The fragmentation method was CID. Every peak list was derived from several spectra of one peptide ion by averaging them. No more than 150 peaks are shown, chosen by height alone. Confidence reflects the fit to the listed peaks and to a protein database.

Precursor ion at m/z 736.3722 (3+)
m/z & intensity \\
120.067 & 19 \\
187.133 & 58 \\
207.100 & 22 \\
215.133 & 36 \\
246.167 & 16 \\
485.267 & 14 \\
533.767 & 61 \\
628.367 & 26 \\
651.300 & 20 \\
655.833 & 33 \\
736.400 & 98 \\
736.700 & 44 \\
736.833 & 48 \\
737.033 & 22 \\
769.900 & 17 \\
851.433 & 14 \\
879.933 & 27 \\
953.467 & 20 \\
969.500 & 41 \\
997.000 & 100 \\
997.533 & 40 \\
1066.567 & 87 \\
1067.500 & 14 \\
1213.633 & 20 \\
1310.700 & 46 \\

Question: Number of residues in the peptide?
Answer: It contains 19 residues.

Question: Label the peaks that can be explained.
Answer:
628.367: y5
969.500: y8 +PED
485.267: y8^2
1066.567: y9 +P
533.767: y9^2
1213.633: y10 +F
1310.700: y11 +P
655.833: y11^2
769.900: y13^2 +LD
851.433: y14^2 +Y
879.933: y15^2 +G
953.467: y16^2 +F
997.000: y17^2 +S
215.133: b2 +TL
651.300: b6-18

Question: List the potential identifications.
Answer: TLSFGYLDPFPPEDRPEVK, 99%

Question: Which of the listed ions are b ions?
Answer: b2.

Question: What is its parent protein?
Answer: Contactin-1 (Cntn1, Q63198), residues 129 to 147.

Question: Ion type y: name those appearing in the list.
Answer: y5, y8, y9, y10, y11, y13, y14, y15, y16 and y17.

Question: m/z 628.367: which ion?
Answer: Peak at m/z 628.367, assigned y5: the last 5 residues (RPEVK), charge 1+.